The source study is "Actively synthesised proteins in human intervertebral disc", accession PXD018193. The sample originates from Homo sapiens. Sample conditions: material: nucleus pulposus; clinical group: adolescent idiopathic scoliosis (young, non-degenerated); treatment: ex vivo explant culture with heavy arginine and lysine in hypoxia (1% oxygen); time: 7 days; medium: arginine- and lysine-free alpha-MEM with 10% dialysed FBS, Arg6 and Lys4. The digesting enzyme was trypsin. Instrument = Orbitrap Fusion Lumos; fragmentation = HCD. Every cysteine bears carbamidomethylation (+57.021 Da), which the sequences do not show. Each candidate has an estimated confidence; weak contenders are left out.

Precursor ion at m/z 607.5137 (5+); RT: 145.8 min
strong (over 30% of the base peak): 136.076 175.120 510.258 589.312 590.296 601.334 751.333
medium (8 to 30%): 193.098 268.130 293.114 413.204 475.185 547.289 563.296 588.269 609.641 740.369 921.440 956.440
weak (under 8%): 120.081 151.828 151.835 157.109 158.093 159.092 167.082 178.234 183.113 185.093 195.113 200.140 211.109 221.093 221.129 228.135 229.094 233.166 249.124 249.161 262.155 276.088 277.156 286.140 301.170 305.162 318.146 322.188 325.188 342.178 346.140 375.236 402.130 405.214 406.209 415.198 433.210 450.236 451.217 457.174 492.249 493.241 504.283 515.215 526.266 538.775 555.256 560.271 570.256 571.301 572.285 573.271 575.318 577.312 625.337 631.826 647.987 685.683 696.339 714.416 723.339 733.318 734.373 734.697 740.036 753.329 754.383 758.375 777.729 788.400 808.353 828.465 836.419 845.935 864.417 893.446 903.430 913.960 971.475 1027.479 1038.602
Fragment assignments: imm. F (120.081), imm. Y (136.076), y1-H2O+ (157.109), y1-NH3+ (158.093), y1+ (175.120), a2+ (200.140), b2-NH3+ (211.109), b2+ (228.135), y5++ (301.170), int PLN (325.188), b3+ (342.178), y3+ (375.236), y4+ (504.283), y5+ (601.334), y16+++ (609.641), y17+++ (647.987), y18+++ (685.683), y12++ (696.339), y6+ (714.416), y19+++ (740.036), y19+++ M+1 (740.369), y20+++ (777.729), y14++ (788.400), y7+ (828.465), y15-H2O++ (836.419), y16++ (913.960), y17++ (971.475), y9+ (1038.602)
Proposed sequence: LNNLTFLYLDHNALESVPLNLPESLR and a calcium ion in place of two protons (+37.947 Da), position not fixed by the fragments
P(correct): 90%
Species: Homo sapiens